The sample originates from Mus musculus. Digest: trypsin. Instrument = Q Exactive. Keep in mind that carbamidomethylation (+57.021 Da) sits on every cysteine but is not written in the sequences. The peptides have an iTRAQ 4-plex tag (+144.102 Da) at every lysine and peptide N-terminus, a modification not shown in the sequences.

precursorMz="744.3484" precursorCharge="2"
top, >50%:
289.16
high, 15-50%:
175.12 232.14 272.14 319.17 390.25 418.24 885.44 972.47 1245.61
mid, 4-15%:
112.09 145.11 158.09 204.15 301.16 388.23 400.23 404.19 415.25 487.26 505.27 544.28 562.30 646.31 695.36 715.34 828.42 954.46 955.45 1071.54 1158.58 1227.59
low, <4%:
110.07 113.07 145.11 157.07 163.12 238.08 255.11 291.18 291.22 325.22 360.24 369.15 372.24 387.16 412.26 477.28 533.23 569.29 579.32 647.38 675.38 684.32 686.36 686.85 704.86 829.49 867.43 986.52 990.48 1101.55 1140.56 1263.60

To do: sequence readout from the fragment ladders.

The precursor, m/z 744.3484 with charge state 2+, has neutral mass 1486.682 Da.

y ions in order from the C-terminus, measured from water plus a proton (19.018):
y1 175.12: +156.10 = R
y2 289.16: +114.04 = N
y3 404.19: +115.03 = D
y4 533.23: +129.04 = E
y5 646.31: +113.08 = L/I
Step from the final y ion to the whole peptide (MH+): 841.38 = unidentified residues

Starting from a proton (1.007), the b series reads from the N-terminus:
b1 232.14: +231.13 = S with the terminal +144.10
b2 319.17: +87.03 = S
b3 418.24: +99.07 = V
b4 505.27: +87.03 = S
b5 562.30: +57.03 = G
b6 675.38: +113.08 = L/I

Joining the ladders at b 675.38 and y 646.31: 167.01 = S(+79.97)

The peptide matched here is SSVSGIS[Phospho]LEDNR; its mass is calculated as 1486.679 Da. These steps cannot tell L from I.

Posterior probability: 99%
Interpreted peaks:
y1+: 175.12
y2+: 289.16
y3+: 404.19
y4+: 533.23
y5+: 646.31
b1+: 232.14
b2+: 319.17
b3+: 418.24
b4+: 505.27
b5+: 562.30
b6+: 675.38
y1-NH3+: 158.09
y2-NH3+: 272.14
y3-NH3+: 387.16
y6-H3PO4+: 715.34
y7-H3PO4+: 828.42
y8-H3PO4+: 885.44
y9-H3PO4+: 972.47
y10-H3PO4+: 1071.54
y11-H3PO4+: 1158.58
b2-H2O+: 301.16
b3-H2O+: 400.23
b4-H2O+: 487.26
b5-H2O+: 544.28
b9-H3PO4+: 986.52
b10-H3PO4+: 1101.55
a1+: 204.15
a2+: 291.18
a3+: 390.25
a4+: 477.28
a6+: 647.38
prec-H3PO4++: 695.36
immonium R-NH3: 112.09
cleaved tag: 145.11